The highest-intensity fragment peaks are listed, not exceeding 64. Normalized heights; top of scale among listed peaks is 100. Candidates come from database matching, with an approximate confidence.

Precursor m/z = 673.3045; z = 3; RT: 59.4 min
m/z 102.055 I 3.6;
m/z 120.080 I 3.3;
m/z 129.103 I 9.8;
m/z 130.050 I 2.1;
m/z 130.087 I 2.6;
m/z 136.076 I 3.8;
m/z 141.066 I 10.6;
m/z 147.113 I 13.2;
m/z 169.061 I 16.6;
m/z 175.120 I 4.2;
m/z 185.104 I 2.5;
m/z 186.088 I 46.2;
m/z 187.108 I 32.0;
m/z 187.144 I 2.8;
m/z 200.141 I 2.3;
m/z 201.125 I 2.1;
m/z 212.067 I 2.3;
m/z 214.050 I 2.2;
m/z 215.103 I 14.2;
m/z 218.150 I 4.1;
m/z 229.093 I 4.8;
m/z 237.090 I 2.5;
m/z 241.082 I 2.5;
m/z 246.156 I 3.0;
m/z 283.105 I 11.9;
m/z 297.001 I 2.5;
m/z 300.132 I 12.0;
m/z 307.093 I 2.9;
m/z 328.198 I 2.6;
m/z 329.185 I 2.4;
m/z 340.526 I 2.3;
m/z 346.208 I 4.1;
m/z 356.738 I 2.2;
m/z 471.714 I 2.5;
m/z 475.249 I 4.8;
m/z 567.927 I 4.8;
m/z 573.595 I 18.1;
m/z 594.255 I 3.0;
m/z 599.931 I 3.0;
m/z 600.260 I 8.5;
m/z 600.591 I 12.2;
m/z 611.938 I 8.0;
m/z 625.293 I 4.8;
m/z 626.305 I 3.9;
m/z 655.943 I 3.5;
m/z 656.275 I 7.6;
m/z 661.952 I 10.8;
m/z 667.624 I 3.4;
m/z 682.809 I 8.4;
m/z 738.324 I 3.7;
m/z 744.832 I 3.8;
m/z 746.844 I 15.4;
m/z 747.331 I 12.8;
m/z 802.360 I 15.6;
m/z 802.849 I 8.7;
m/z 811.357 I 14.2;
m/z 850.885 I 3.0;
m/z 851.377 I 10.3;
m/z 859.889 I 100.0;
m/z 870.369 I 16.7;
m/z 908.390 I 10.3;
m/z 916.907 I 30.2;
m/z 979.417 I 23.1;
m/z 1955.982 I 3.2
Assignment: ANNPEQN[Deamidated]RLSEC[Carbamidomethyl]EEQAK [very likely, 95%]
Modifications: deamidation on N7 and carbamidomethylation on C12
Chemical formula: C79H128N26O34S
Precursor mass error: +5.4 ppm
Bond coverage: 10 of 16
Peak assignments: y14^2 859.889, b2 186.088, y15^2 916.907, y14^3 573.595, b2-17 169.061, y13-18^2 802.360, y12^2 746.844, y13^2 811.357, y1 147.113, b3 300.132, b3-17 283.105, b8-17 908.390, y14-17^2 851.377, y1-18 129.103, y13-17^2 802.849, y11^2 682.809, y4 475.249, internal NN 229.093, y10^2 625.293, y3 346.208, y2 218.150, y12-17^2 738.324, E immonium 102.055, prec-17^3 667.624, y14-18^2 850.885, y1-17 130.087, y3-18 328.198, y3-17 329.185, y2-18 200.141, y2-17 201.125

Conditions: The sample was obtained from Homo sapiens. The sample: material: colorectal tissue, microdissected cells (FFPE); clinical group: adenoma. Digestion of the proteins employed trypsin. Fragmented by HCD.